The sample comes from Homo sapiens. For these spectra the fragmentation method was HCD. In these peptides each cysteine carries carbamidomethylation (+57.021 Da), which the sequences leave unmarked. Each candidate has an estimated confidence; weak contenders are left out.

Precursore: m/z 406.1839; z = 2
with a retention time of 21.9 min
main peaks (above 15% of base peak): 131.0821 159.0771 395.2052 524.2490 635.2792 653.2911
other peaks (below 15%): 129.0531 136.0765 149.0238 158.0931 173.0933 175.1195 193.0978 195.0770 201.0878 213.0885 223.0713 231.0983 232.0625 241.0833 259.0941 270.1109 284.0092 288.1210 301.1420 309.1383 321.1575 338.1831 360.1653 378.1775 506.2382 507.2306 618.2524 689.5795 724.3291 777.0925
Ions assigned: 175.1195 [y1 +R], 338.1831 [y2 +Y], 395.2052 [y3 +G], 524.2490 [y4 +E], 653.2911 [y5 +E], 724.3291 [y6 +A], 159.0771 [b2 +SA], 288.1210 [b3 +E], 158.0931 [y1-NH3], 321.1575 [y2-NH3], 378.1775 [y3-NH3], 506.2382 [y4-H2O], 635.2792 [y5-H2O], 270.1109 [b3-H2O], 131.0821 [a2], 173.0933 [internal AE-CO], 201.0878 [internal AE], 231.0983 [internal EE-CO], 241.0833 [internal EE-H2O], 259.0941 [internal EE], 136.0765 [imm Y]
First choice: SAEEGYR [99%]
Modified residues: none; Precursor error: +3.0 ppm; Intensity explained: 91%; Bond coverage: 6 of 6; From protein: 1-aminocyclopropane-1-carboxylate synthase-like protein 1 (ACCS, Q96QU6); Protein's organism: Homo sapiens